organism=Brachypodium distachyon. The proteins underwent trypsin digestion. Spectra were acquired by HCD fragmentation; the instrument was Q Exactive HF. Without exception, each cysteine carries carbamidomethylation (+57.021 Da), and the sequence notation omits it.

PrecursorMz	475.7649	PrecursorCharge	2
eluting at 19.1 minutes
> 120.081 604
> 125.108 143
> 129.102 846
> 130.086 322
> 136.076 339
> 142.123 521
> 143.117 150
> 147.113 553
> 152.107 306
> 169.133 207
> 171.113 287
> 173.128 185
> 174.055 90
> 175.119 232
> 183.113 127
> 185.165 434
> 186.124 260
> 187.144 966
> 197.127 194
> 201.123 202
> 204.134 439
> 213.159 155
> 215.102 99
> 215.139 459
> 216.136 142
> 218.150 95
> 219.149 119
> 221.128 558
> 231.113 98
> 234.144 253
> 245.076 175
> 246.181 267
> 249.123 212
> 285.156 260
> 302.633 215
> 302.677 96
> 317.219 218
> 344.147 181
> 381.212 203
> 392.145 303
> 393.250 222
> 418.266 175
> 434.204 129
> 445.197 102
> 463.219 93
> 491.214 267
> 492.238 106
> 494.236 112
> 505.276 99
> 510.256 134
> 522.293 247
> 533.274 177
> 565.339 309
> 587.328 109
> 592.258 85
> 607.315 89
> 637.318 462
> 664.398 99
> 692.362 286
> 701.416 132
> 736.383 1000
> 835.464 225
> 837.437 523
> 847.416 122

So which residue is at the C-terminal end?
Lysine, written K.

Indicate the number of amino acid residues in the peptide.
Peptide length = 8 residues.

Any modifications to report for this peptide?
None.

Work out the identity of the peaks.
147.113 is y1 +K, 246.181 is y2 +V, 393.250 is y3 +F, 522.293 is y4 +E, 637.318 is y5 +D, 736.383 is y6 +V, 837.437 is y7 +T, 215.139 is b2 +LT, 129.102 is y1-H2O, 130.086 is y1-NH3, 197.127 is b2-H2O, 187.144 is a2, 344.147 is internal VDE, 392.145 is internal DEF, 491.214 is internal VDEF, 120.081 is imm F

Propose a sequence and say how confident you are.
1. LTVDEFVK - near certain, 99%

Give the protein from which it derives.
ribose-5-phosphate isomerase (LOC100828827, I1GMM6), residues 63 to 70.

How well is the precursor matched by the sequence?
m/z (calc) = 475.7633; error = +3.4 ppm.

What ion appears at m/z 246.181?
The peak at m/z 246.181 comes from y2, that is, the last 2 residues (VK), charge 1+.

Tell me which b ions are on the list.
b2.